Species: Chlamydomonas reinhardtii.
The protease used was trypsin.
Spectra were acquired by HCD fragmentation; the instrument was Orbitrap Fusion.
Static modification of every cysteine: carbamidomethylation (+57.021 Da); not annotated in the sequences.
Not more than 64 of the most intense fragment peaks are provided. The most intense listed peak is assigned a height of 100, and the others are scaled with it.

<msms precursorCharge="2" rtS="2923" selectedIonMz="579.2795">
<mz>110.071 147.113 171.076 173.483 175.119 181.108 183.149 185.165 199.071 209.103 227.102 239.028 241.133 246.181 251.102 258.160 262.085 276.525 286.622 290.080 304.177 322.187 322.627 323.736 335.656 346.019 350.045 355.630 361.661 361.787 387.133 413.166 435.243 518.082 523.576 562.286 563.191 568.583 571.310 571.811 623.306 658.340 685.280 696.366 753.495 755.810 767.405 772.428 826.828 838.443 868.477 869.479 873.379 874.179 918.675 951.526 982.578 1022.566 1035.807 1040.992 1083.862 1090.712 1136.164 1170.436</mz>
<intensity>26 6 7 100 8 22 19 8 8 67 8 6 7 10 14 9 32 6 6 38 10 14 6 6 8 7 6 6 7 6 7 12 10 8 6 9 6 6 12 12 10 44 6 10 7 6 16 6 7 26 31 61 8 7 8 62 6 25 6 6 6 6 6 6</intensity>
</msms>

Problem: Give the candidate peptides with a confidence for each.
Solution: CEPLPEADVK
Confidence: 99%
Competing matches: nothing close

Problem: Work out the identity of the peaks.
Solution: 147.11 [y1+]; 246.18 [y2+]; 262.09 [a2+]; 290.08 [b2+]; 387.13 [b3+]; 658.34 [y6+]; 868.48 [y8+]

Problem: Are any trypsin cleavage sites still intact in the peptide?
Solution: Missed cleavages: none.

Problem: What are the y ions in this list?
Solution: y1, y2, y6 and y8.